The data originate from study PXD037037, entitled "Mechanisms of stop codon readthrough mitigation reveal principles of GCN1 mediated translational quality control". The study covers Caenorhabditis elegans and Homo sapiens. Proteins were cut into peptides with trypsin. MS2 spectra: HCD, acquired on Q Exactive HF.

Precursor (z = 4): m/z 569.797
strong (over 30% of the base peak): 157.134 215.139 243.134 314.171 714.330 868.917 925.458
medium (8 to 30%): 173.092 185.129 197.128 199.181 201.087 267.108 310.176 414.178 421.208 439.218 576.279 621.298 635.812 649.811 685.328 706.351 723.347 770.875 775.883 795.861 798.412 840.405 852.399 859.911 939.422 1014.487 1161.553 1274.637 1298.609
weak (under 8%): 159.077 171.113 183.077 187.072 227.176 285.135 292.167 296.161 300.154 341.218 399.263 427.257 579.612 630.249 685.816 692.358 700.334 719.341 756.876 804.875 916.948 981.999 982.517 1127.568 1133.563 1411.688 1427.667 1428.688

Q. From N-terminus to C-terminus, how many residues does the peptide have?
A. Its length is 19 residues.

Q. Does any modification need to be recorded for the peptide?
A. None to report.

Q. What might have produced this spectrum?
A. LEALIGELNRDISEFHEYK, probability 99%

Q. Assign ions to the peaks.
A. y14^2+ at 868.92, a2 at 215.14, b2 at 243.13, AL-28 internal at 157.13, y15^2+ at 925.46, b3 at 314.17, y2 at 310.18, AL internal at 185.13, LI-28 internal at 199.18, y3-18 at 421.21, EA internal at 201.09, y12^2+ at 775.88, y4 at 576.28, y5 at 723.35, y3 at 439.22, HE internal at 267.11, y13^2+ at 840.41, y14-18^2+ at 859.91, EA-28 internal at 173.09, EFH internal at 414.18, y7 at 939.42, y11^2+ at 719.34, IG internal at 171.11, FH internal at 285.14, b3-18 at 296.16, IGE internal at 300.15, EA-18 internal at 183.08, GE internal at 187.07, y16^2+ at 982.00, y2-18 at 292.17, b4 at 427.26, y15-17^2+ at 916.95, a4 at 399.26, LI internal at 227.18, y14^3+ at 579.61, GE-28 internal at 159.08